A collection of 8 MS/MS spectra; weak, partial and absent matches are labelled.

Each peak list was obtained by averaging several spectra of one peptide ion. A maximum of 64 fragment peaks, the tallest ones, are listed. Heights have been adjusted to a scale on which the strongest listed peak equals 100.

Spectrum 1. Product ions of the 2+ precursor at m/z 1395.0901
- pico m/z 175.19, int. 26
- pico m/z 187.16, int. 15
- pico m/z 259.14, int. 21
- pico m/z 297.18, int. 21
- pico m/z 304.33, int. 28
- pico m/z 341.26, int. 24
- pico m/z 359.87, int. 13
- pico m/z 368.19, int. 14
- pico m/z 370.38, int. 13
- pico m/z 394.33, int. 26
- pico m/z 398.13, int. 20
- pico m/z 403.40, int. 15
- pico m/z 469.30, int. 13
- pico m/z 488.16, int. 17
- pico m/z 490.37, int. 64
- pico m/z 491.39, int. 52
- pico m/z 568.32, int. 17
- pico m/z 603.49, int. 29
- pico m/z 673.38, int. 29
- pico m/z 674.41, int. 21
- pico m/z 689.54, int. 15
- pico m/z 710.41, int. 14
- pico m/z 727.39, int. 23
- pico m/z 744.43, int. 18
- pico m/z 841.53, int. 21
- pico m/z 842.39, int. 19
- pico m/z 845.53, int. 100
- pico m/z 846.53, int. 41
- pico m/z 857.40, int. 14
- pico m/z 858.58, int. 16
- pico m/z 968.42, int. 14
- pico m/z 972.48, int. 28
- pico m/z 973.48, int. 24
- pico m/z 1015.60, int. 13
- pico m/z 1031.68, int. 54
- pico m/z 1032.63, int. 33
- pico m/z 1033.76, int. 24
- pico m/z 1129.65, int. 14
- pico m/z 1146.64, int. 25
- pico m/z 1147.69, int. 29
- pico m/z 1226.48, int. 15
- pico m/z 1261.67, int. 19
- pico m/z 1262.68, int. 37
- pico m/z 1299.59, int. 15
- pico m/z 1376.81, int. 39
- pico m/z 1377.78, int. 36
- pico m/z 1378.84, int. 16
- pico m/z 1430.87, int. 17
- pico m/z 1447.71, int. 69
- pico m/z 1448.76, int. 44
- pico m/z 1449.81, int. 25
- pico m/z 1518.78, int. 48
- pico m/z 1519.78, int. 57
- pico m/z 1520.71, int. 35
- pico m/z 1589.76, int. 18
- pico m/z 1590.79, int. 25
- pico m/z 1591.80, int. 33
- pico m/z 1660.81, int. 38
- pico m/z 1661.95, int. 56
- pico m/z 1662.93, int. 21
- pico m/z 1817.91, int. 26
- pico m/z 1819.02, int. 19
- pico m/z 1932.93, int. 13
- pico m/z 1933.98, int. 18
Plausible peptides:
1. DGGEEGQANN[+0.9840]GVAAAADDDGEGNALSVER - high, 85%
2. DGGEEGQAN[+0.9840]NGVAAAADDDGEGNALSVER - very low, 10%
These differ only in where the modification sits.
Explained peaks (first sequence):
| m/z | ion |
|---|---|
| 175.19 | y1 |
| 304.33 | y2 |
| 341.26 | b4-H2O |
| 403.40 | y3 |
| 488.16 | b5 |
| 490.37 | y4 |
| 603.49 | y5 |
| 673.38 | b7 |
| 727.39 | b8-NH3 |
| 744.43 | b8 |
| 841.53 | b9-NH3 |
| 845.53 | y8 |
| 846.53 | y8 isotope |
| 858.58 | b9 |
| 973.48 | b10 |
| 1031.68 | y10 |
| 1032.63 | y10 isotope |
| 1129.65 | b12 or y11-NH3 |
| 1146.64 | y11 |
| 1261.67 | y12 |
| 1376.81 | y13 |
| 1377.78 | y13 isotope |
| 1447.71 | y14 |
| 1448.76 | y14 isotope |
| 1518.78 | y15 |
| 1589.76 | y16 |
| 1660.81 | y17 |

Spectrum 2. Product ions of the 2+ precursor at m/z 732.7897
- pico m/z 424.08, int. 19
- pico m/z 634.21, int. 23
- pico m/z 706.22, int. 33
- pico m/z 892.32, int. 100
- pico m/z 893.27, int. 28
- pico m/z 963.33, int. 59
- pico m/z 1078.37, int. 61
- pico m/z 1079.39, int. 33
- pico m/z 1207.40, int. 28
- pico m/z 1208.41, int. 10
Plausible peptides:
1. DAAEDAGEEEESGR - high, 90%
Explained peaks:
| m/z | ion |
|---|---|
| 706.22 | y6 |
| 892.32 | y8 |
| 893.27 | y8 isotope |
| 963.33 | y9 |
| 1078.37 | y10 |
| 1079.39 | y10 isotope |
| 1207.40 | y11 |
| 1208.41 | y11 isotope |

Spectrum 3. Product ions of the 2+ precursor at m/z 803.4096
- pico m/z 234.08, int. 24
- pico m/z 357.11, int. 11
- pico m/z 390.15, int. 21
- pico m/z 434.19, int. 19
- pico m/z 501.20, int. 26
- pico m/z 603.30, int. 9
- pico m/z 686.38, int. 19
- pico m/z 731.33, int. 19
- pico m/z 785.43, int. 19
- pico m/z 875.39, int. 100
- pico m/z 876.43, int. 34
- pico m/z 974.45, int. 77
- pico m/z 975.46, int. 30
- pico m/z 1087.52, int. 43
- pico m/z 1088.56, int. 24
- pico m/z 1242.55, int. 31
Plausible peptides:
1. ENFQLVSGSPLEASK - high, 90%
Explained peaks:
| m/z | ion |
|---|---|
| 234.08 | y2 |
| 357.11 | y7-H2O++ |
| 434.19 | y4 |
| 501.20 | b4-H2O |
| 731.33 | b6 or y7 |
| 875.39 | y9 |
| 876.43 | y9 isotope |
| 974.45 | y10 |
| 975.46 | y10 isotope |
| 1087.52 | y11 |
| 1088.56 | y11 isotope |

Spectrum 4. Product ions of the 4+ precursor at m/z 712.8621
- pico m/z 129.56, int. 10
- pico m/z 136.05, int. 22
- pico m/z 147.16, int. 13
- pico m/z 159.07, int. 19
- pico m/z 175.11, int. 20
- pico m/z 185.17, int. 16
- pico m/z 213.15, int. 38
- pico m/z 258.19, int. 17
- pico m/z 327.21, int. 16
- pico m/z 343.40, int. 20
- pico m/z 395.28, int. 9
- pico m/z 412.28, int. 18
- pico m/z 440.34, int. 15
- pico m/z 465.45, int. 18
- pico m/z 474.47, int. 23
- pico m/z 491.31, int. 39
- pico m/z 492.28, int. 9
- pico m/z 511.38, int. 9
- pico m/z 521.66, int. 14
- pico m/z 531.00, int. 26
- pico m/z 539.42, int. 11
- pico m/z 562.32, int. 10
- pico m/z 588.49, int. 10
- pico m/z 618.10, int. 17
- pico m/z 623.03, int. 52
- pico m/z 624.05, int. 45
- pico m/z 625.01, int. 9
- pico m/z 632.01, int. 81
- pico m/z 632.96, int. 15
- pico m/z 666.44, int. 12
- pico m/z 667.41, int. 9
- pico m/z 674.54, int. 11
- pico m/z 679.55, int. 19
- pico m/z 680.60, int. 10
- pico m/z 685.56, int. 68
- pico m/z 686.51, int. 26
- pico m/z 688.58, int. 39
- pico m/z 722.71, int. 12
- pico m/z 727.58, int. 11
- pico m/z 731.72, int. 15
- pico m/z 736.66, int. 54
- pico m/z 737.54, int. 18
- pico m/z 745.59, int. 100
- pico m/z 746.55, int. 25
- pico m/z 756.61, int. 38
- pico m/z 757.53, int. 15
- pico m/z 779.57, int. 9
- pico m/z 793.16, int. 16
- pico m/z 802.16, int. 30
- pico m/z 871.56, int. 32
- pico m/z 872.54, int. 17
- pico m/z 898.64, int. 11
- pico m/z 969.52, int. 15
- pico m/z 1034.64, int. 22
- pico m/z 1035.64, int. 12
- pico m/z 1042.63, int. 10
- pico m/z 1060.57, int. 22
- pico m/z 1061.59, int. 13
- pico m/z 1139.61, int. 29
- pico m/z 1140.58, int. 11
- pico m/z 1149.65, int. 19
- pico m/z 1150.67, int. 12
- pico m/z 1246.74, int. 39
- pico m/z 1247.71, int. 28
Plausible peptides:
1. EGAHTAVSHGLW[+15.9949]LNIPDYDAPTQLVK - very high, 99%
Explained peaks:
| m/z | ion |
|---|---|
| 136.05 | imm. Y |
| 147.16 | y1 |
| 159.07 | a2 |
| 258.19 | b3 |
| 343.40 | y6++ |
| 395.28 | b4 |
| 474.47 | b10++ |
| 531.00 | b11++ |
| 588.49 | y5 |
| 632.01 | b12++ |
| 666.44 | b7 |
| 679.55 | b13-H2O++ |
| 685.56 | y6 |
| 686.51 | y6 isotope |
| 688.58 | b13++ |
| 736.66 | b14-H2O++ |
| 745.59 | b14++ |
| 756.61 | y7 |
| 757.53 | y7 isotope |
| 793.16 | b15-H2O++ |
| 802.16 | b15++ |
| 871.56 | y8 |
| 872.54 | y8 isotope |
| 1034.64 | y9 |
| 1035.64 | y9 isotope |
| 1042.63 | b11-H2O |
| 1060.57 | b11 |
| 1061.59 | b11 isotope |
| 1149.65 | y10 |
| 1150.67 | y10 isotope |
| 1246.74 | y11 |
| 1247.71 | y11 isotope |

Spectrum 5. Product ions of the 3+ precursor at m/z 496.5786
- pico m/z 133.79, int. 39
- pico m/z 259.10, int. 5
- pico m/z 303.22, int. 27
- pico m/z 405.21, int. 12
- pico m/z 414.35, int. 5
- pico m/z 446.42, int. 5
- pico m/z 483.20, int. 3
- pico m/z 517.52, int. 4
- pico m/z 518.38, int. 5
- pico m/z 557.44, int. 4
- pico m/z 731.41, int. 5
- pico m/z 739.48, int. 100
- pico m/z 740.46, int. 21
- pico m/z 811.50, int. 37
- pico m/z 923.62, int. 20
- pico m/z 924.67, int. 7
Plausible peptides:
1. C[+57.0215]FADAIAWLHQR - high, 90%
Explained peaks:
| m/z | ion |
|---|---|
| 303.22 | y2 |
| 731.41 | b7-H2O |
| 739.48 | y5 |
| 740.46 | y5 isotope |
| 923.62 | y7 |
| 924.67 | y7 isotope |

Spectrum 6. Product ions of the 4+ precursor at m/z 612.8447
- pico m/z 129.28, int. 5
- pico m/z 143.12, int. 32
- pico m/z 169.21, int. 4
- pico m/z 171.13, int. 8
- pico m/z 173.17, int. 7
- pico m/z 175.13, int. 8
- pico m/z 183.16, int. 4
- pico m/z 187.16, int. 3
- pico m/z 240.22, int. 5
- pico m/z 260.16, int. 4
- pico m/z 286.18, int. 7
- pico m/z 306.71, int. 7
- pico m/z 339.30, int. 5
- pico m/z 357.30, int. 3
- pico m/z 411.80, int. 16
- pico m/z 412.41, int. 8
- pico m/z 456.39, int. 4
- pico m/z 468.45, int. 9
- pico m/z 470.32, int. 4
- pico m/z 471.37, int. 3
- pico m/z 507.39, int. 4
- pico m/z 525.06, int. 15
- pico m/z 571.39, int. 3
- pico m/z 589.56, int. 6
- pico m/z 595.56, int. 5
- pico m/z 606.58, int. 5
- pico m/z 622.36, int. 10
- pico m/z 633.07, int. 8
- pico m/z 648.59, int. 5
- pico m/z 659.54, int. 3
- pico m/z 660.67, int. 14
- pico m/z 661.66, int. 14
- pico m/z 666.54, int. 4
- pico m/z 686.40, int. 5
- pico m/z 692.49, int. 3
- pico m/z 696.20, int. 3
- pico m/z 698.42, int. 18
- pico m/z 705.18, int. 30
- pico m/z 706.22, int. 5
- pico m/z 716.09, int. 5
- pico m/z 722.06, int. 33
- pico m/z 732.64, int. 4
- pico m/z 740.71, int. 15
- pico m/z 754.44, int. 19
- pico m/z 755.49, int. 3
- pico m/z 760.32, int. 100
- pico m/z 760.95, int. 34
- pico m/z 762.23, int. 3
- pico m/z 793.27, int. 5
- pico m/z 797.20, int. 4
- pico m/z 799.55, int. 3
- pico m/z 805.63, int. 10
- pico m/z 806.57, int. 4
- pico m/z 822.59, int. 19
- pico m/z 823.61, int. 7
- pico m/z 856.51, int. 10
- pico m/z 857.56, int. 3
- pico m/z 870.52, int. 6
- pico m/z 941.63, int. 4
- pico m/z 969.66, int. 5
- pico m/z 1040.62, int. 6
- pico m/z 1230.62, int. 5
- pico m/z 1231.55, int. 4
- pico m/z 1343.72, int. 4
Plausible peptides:
1. AVDAIDRDLASGSELLPLPALRR - very high, 99%
Explained peaks:
| m/z | ion |
|---|---|
| 143.12 | a2 |
| 171.13 | b2 |
| 175.13 | y1 |
| 286.18 | b3 |
| 306.71 | y5++ |
| 357.30 | b4 |
| 411.80 | y7++ |
| 468.45 | y8++ |
| 470.32 | b5 |
| 525.06 | y9++ |
| 589.56 | y10++ |
| 622.36 | y17+++ |
| 633.07 | y11++ |
| 660.67 | y18+++ |
| 698.42 | y19+++ |
| 705.18 | y13++ |
| 722.06 | y20+++ |
| 740.71 | y14++ |
| 754.44 | y21-H2O+++ or y21-NH3+++ |
| 760.32 | y21+++ |
| 797.20 | y15++ |
| 805.63 | y7-NH3 or b16-NH3++ |
| 822.59 | y7 |
| 823.61 | y7 isotope |
| 856.51 | b8 |
| 857.56 | b8 isotope |
| 969.66 | b9 |
| 1040.62 | b10 |

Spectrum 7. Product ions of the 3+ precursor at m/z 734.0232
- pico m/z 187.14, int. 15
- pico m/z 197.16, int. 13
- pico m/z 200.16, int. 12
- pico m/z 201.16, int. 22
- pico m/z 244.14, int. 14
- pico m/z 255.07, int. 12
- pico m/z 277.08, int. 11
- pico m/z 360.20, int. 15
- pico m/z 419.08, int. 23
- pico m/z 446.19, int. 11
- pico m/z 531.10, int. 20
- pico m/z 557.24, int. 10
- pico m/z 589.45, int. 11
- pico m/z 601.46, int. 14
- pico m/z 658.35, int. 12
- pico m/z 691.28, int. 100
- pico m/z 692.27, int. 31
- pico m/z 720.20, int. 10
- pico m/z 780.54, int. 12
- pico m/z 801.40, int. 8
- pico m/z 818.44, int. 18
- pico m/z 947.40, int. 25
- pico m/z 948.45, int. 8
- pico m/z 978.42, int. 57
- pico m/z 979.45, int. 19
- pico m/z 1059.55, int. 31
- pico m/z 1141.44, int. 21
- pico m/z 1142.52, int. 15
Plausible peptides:
1. AKEDM[+15.9949]LNQLYSSISGQSNAK - high, 90%
Explained peaks:
| m/z | ion |
|---|---|
| 200.16 | b2 |
| 419.08 | y4 |
| 446.19 | y9++ |
| 691.28 | y7 |
| 692.27 | y7 isotope |
| 801.40 | b7-NH3 |
| 818.44 | b7 or b15-H2O++ |
| 978.42 | y10 |
| 979.45 | y10 isotope |
| 1059.55 | b9 |
| 1141.44 | y11 |
| 1142.52 | y11 isotope |

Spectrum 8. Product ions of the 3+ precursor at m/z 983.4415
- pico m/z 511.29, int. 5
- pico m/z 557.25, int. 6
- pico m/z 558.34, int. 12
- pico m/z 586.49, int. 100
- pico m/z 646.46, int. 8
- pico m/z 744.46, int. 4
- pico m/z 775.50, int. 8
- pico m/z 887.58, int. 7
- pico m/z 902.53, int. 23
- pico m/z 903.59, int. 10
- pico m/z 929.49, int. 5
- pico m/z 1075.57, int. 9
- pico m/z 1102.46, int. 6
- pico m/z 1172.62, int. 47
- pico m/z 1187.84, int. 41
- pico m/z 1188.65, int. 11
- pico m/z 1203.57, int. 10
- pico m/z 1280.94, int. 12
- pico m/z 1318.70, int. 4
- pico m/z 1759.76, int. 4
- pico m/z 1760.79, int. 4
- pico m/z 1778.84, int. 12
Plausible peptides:
1. EDGSSVGNSNRVDTETEPGDQESAAAVAR - low, 60%
2. another sequence or form - low, 40%
Explained peaks:
| m/z | ion |
|---|---|
| 557.25 | b6-H2O |
| 558.34 | y6 |
| 586.49 | y12++ |
| 902.53 | y9 |
| 903.59 | y9 isotope |
| 1075.57 | a11 |
| 1102.46 | y21++ |
| 1187.84 | y23++ |
| 1280.94 | y25++ |
| 1759.76 | b17-H2O |
| 1760.79 | b17-H2O isotope |

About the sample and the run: The sample was prepared from Zea mays. For these spectra the fragmentation method was HCD. Low-resolution MS/MS; allow 0.5 m/z on fragment masses.